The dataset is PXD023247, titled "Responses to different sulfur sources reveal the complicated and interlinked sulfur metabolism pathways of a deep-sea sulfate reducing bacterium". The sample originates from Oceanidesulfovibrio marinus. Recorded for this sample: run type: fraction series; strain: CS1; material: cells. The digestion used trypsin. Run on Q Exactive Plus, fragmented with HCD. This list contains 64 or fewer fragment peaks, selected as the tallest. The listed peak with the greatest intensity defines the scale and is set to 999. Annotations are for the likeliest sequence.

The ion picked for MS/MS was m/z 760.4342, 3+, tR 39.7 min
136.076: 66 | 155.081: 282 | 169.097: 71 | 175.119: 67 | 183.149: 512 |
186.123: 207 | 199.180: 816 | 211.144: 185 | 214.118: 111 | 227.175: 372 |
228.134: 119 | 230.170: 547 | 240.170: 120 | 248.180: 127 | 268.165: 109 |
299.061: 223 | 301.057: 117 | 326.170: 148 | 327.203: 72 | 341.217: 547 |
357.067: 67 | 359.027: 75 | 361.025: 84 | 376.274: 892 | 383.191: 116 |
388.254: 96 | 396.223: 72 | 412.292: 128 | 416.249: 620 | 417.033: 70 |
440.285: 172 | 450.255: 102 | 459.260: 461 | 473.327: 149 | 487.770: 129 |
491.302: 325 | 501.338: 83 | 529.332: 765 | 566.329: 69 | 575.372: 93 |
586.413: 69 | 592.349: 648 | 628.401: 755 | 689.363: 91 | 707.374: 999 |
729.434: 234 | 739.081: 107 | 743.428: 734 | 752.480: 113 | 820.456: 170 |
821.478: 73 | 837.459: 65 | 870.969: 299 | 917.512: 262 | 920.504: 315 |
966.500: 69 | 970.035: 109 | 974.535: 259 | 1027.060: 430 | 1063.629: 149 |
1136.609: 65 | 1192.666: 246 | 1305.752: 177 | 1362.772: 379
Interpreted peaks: 376.27 y(1) +K[TMT6plex] | 491.30 y(2) +D | 592.35 y(3) +T | 707.37 y(4) +D | 820.46 y(5) +I | 917.51 y(6) +P | 459.26 y(6)²⁺ | 974.54 y(7) +G | 487.77 y(7)²⁺ | 870.97 y(14)²⁺ | 920.50 y(15)²⁺ +V | 970.04 y(16)²⁺ +V | 1027.06 y(17)²⁺ +N | 227.18 b(2) +II | 341.22 b(3) +N | 440.29 b(4) +V | 752.48 b(7) +VGR | 1063.63 b(10) +PVD | 1192.67 b(11) +E | 1305.75 b(12) +L | 1362.77 b(13) +G | 689.36 y(4)-H2O | 450.26 y(6)-H2O²⁺ | 199.18 a(2) | 412.29 a(4) | 155.08 internal GP | 183.15 internal PI-CO | 186.12 internal NV-CO | 211.14 internal PI | 214.12 internal NV | 228.13 internal IN | 268.17 internal LGP | 326.17 internal PID | 327.20 internal INV | 383.19 internal GPID | 230.17 cleaved tag
Peptide: IINVVGRPVDELGPIDTDK[TMT6plex] 99%
Elemental formula: C98[13C]4H172N25[15N]O32
Theoretical neutral mass: 2278.2736 Da
Precursor error: +3.2 ppm
Matched intensity: 68%
Protein match: ATP synthase subunit beta (atpD, A0A6P1ZNR4)
Organism: Oceanidesulfovibrio marinus
Measured neutral mass: 2278.281 Da
Order taken from the database: G6-R7, P8-D10